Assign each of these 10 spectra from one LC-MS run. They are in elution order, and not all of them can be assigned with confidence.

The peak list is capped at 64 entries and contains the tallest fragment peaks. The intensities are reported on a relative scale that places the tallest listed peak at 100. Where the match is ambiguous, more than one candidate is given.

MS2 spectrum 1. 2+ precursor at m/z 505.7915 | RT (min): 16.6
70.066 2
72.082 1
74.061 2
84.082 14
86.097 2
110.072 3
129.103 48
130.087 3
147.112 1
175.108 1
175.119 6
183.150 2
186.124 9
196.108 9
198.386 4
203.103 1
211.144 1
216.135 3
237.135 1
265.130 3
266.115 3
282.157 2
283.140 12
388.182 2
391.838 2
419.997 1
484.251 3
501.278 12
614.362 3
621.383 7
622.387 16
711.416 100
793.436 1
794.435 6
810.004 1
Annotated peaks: 70.066 [P immonium], 84.082 [K-17 immonium], 86.097 [L/I immonium], 175.119 [y1], 183.150 [internal PL-28], 186.124 [internal GK], 211.144 [internal PL], 282.157 [b3-18], 283.140 [b3-17], 484.251 [y5-17], 501.278 [y5], 614.362 [y6], 711.416 [y7]
Peptide call: NGKPLPAASR, highly likely, 90%
Order not fixed by the main ion series: N1-K3, P6-S9

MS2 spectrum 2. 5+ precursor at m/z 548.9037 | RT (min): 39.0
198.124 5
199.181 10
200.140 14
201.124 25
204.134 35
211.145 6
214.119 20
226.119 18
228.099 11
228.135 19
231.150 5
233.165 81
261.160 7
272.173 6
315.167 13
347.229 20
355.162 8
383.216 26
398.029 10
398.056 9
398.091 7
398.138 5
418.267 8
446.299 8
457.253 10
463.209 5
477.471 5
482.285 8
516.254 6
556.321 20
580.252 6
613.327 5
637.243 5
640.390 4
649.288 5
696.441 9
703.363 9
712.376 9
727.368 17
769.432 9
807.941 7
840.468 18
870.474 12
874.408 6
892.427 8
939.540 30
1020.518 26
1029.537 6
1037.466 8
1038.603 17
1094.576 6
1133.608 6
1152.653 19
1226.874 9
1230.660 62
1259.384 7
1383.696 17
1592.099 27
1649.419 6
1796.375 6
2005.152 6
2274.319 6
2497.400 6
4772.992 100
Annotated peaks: 201.124 [y4-17(2+)], 204.134 [y2], 228.099 [b3-18], 315.167 [internal SLN], 418.267 [y4], 457.253 [internal VSNR], 874.408 [y8-18], 892.427 [y8], 1020.518 [y9], 1133.608 [y10], 1230.660 [y11]
Peptide call: ASSLNVVSNRVPSAKPIKEESETIGK, about even, 60%

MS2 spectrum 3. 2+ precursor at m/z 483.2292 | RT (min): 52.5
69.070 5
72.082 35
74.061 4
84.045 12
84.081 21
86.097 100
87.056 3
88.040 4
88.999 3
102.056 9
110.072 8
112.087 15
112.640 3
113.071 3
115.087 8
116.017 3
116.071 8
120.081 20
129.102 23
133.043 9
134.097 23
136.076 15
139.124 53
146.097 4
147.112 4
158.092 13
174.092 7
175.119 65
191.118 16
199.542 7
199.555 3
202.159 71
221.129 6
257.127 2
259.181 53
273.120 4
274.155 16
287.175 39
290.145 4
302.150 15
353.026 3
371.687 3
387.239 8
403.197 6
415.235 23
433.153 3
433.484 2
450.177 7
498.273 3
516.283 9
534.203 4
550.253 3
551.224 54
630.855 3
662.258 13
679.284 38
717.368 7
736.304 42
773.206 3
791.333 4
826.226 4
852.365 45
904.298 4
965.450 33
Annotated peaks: 74.061 [T immonium], 84.045 [Q-17 immonium], 84.081 [K-17 immonium], 88.040 [D immonium], 112.087 [R-17 immonium], 133.043 [C(cam) immonium], 158.092 [y1-17], 175.119 [y1], 273.120 [y2-17], 290.145 [y2], 415.235 [b4], 433.153 [y3-17], 450.177 [y3], 498.273 [b5-18], 516.283 [b5], 534.203 [y4-17], 551.224 [y4], 791.333 [b7], 965.450 [precursor]
Peptide call: KQTGTC[Carbamidomethyl]DR, more likely than not, 65%; KQTGTDC[Carbamidomethyl]R, less likely, 5%

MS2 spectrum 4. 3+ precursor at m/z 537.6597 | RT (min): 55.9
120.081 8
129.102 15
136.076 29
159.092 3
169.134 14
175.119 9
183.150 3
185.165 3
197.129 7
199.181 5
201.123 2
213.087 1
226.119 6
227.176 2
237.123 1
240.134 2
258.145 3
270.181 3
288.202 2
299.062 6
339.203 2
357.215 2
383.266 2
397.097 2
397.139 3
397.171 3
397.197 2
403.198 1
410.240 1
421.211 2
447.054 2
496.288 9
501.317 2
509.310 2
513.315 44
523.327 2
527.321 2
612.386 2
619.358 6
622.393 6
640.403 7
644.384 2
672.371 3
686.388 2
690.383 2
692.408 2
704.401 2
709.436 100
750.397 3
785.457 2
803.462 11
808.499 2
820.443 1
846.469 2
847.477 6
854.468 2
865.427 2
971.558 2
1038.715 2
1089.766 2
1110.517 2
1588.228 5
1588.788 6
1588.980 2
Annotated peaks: 136.076 [Y immonium], 169.134 [internal VP-28], 175.119 [y1], 197.129 [internal VP], 226.119 [internal PQ], 240.134 [b2-18], 258.145 [b2], 270.181 [internal AVV], 288.202 [y2], 339.203 [internal PQL], 383.266 [internal AVVI], 410.240 [b4-18], 496.288 [y4-17], 509.310 [b5-18], 513.315 [y4], 527.321 [b5], 612.386 [y5], 622.393 [b6-18], 640.403 [b6], 692.408 [y6-17], 709.436 [y6], 785.457 [b7-18], 803.462 [b7], 808.499 [y7], 971.558 [y8]
Peptide call: EKAVVIYVPVPQLR, highly likely, 90%; EKVAVIYVPVPQLR, less likely, 10%
Order not fixed by the main ion series: E1-K2, A3-V5, P11-Q12

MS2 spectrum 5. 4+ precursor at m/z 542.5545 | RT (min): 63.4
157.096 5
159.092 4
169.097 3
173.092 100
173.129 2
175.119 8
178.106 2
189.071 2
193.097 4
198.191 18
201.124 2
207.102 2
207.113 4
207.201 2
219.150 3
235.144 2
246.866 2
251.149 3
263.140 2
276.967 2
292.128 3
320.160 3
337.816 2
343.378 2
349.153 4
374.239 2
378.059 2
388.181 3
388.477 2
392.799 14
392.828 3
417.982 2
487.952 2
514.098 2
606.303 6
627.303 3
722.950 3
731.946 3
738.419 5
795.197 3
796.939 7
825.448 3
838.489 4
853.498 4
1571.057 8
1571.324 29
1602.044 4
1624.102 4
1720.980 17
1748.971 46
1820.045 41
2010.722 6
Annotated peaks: 157.096 [b2], 173.092 [y2], 320.160 [b3], 349.153 [internal GYQ], 796.939 [b14(2+)], 1720.980 [a16], 1748.971 [b16]
Peptide call: VGYQLHGRPLRPAFVGVFGP, highly likely, 90%
Order not fixed by the main ion series: V1-G2, Q4-F14, V15-G16, V17-F18, G19-P20

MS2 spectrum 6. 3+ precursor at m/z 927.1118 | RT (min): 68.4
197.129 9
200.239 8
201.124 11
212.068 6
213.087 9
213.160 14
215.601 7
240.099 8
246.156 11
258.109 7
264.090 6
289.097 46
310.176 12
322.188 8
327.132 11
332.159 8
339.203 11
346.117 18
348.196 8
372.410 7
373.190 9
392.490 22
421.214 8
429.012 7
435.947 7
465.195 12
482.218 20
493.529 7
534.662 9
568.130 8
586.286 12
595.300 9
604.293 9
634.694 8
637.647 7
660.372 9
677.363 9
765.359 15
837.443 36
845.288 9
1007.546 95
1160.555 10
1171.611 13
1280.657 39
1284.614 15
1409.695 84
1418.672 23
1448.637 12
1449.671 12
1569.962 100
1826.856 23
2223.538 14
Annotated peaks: 213.160 [b2], 322.188 [y2], 346.117 [internal C[Carbamidomethyl]QG], 373.190 [b3], 465.195 [y3-17], 482.218 [y3], 595.300 [y4], 837.443 [y6], 1007.546 [y8], 1280.657 [y10], 1409.695 [y11], 1826.856 [y15]
Peptide call: LVC[Carbamidomethyl]QGFFTGTC[Carbamidomethyl]VEC[Carbamidomethyl]LGINKLC[Carbamidomethyl]FR, highly likely, 90%
Order not fixed by the main ion series: L1-V2, Q4-T8, G9-V12, C14-L15, G16-I17, N18-K19, F22-R23

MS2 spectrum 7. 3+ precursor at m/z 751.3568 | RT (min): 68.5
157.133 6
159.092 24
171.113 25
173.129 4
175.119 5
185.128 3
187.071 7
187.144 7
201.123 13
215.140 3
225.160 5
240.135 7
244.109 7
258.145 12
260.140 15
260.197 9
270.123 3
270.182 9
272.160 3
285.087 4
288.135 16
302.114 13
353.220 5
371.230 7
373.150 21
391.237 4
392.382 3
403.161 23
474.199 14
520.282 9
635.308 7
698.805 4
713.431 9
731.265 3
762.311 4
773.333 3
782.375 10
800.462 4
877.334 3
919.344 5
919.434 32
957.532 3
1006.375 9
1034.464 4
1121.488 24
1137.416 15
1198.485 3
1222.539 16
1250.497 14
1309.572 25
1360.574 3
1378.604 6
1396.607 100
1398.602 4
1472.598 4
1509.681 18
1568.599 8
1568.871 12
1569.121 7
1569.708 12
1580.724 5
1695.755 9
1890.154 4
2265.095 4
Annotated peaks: 157.133 [internal AI-28], 159.092 [W immonium], 171.113 [b2], 173.129 [internal VT-28], 185.128 [internal AI], 187.071 [internal DA], 201.123 [internal VT], 240.135 [internal GVT-18], 258.145 [internal GVT], 260.140 [internal TW-28], 260.197 [y2], 270.123 [internal TW-18], 270.182 [b3], 272.160 [internal AIS], 288.135 [internal TW], 302.114 [internal WD], 353.220 [b4-18], 371.230 [b4], 373.150 [internal WDA], 391.237 [y3], 403.161 [internal TWD], 474.199 [internal TWDA], 520.282 [y4], 635.308 [y5], 698.805 [y12(2+)], 782.375 [y6], 919.434 [y7], 1034.464 [y8], 1121.488 [y9], 1222.539 [y10], 1309.572 [y11], 1378.604 [y12-18], 1396.607 [y12], 1509.681 [y13], 1580.724 [y14], 1695.755 [y15]
Peptide call: IGVTWDAISSTSDHFDEMLK, almost certain, 99%
Order not fixed by the main ion series: I1-G2, L19-K20

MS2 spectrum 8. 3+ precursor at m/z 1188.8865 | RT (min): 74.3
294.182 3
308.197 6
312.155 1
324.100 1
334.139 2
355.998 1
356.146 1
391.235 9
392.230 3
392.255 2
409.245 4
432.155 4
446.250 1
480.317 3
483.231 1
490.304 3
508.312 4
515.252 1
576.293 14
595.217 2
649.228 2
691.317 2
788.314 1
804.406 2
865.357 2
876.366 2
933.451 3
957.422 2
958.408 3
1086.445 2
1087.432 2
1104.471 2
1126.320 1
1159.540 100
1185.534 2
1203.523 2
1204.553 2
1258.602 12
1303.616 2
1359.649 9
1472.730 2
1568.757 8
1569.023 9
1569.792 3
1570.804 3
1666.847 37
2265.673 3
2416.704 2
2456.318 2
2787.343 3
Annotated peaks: 308.197 [internal PPL], 312.155 [b3-17], 324.100 [internal YC[Carbamidomethyl]], 356.146 [internal PEE], 409.245 [internal PPLT], 432.155 [internal C[Carbamidomethyl]VGD], 508.312 [internal PPLTV], 576.293 [y4], 691.317 [y5], 804.406 [y6], 876.366 [b8], 933.451 [y7], 957.422 [b9-18], 958.408 [b9-17], 1086.445 [b10-18], 1087.432 [b10-17], 1104.471 [b10], 1159.540 [y9], 1185.534 [b11-18], 1203.523 [b11], 1258.602 [y10], 1359.649 [y11], 1472.730 [y12], 1569.792 [y13], 1570.804 [y13 isotope], 1666.847 [y14]
Peptide call: NLTDSTEDVEVTYC[Carbamidomethyl]VGDPPLTVPEELDQC[Carbamidomethyl]LR, highly likely, 90%
Order not fixed by the main ion series: N1-D8, V9-E10, T12-D17, P23-E24, Q28-R31

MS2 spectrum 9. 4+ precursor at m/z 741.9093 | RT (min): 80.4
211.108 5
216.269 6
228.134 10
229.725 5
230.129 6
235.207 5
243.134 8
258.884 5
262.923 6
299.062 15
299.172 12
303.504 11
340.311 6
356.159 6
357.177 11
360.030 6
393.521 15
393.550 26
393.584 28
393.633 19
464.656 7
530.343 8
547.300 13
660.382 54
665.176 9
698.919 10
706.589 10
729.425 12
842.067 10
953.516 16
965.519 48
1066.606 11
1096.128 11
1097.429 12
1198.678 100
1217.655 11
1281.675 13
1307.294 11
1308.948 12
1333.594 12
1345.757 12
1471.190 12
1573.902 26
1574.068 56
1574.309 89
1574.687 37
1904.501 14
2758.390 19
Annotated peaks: 299.172 [internal AQV], 530.343 [y4], 547.300 [b6], 660.382 [b7], 965.519 [b10], 1198.678 [y10], 1345.757 [y11]
Peptide call: GHAAPILYAAWAQVGLFPESELLNLRK, about even, 60%

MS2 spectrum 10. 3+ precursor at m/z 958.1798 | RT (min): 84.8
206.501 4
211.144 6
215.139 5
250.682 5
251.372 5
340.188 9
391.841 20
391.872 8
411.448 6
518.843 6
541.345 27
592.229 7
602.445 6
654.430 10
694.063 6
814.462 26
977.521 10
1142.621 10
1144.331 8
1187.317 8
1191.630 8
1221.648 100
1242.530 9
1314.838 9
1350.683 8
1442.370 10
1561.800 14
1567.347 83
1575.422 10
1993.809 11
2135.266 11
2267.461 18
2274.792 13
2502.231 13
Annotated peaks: 340.188 [internal EPI], 541.345 [y5], 654.430 [y6], 814.462 [y7], 977.521 [y8], 1221.648 [y10], 1350.683 [y11]
Peptide call: ALLTAIELEQTEPIEPFYC[Carbamidomethyl]LPLGVR, highly likely, 90%
Order not fixed by the main ion series: A1-I14, P16-F17, P21-R25

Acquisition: Taxonomy: Schistosoma mansoni. Recorded for this sample: material: esophageal fragment; time: adult, 45 days after mouse infection. The sample was digested using trypsin.